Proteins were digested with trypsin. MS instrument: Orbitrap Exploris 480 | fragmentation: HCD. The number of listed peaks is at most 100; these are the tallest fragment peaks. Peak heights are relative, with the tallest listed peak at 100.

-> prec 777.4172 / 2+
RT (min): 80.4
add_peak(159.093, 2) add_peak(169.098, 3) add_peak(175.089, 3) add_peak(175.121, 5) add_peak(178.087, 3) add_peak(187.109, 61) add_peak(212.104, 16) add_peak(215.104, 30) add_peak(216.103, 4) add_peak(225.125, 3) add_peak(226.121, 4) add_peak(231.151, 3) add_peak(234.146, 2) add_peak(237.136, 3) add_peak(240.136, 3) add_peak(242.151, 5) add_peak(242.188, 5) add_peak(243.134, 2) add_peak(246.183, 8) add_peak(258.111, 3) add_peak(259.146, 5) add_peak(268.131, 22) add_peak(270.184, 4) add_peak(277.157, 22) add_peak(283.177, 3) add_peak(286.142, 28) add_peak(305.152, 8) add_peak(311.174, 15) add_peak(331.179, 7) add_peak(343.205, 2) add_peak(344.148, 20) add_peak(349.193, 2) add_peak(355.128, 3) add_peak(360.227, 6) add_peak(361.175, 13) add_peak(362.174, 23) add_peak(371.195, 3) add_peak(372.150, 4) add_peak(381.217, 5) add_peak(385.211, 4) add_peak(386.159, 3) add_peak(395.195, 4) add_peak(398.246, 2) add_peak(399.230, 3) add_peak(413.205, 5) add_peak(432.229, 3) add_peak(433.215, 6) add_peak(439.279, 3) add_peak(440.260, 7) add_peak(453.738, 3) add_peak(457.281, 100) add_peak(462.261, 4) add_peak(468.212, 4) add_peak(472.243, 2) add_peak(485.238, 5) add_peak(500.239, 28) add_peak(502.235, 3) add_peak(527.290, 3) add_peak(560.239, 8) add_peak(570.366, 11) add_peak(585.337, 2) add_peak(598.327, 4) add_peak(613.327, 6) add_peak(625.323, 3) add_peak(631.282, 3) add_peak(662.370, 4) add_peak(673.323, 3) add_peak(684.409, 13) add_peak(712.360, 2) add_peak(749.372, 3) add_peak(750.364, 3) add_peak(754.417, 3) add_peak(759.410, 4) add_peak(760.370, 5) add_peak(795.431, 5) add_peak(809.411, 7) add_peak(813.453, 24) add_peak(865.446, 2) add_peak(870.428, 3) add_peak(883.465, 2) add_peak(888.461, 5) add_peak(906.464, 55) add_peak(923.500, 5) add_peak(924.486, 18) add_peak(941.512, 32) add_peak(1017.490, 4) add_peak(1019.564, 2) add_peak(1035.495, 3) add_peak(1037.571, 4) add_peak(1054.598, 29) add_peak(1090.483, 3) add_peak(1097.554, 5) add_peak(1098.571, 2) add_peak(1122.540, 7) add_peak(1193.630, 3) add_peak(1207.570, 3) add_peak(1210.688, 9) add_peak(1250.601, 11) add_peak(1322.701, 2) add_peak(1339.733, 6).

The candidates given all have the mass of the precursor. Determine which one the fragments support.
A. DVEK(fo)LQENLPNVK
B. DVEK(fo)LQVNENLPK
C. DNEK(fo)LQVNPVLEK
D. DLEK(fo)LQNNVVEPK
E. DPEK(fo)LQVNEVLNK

Choose A, DVEK(fo)LQENLPNVK. Matched b and y fragment ions: 17 for A, 10 for B, 1 for C, 0 for D and 0 for E.

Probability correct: 0.90
Peak identities: 187.109 a2 | 212.104 internal-PN | 215.104 b2 | 242.151 internal-LQ | 242.188 internal-K(fo)L-CO | 246.183 y2 | 258.111 internal-QE | 268.131 internal-EK(fo)-H2O | 270.184 internal-K(fo)L | 286.142 internal-EK(fo) | 311.174 internal-PNV | 344.148 b3 | 360.227 y3 | 371.195 b6(2+) | 381.217 internal-EK(fo)L-H2O | 385.211 internal-VEK(fo) | 399.230 internal-EK(fo)L | 457.281 y4 | 472.243 a4 | 485.238 internal-LQEN | 500.239 b4 | 527.290 internal-EK(fo)LQ | 570.366 y5 | 613.327 b5 | 684.409 y6 | 813.453 y7 | 870.428 b7 | 923.500 y8-H2O | 924.486 y8-NH3 | 941.512 y8 | 1037.571 y9-NH3 | 1054.598 y9 | 1097.554 b9 | 1210.688 y10 | 1322.701 y11-NH3 | 1339.733 y11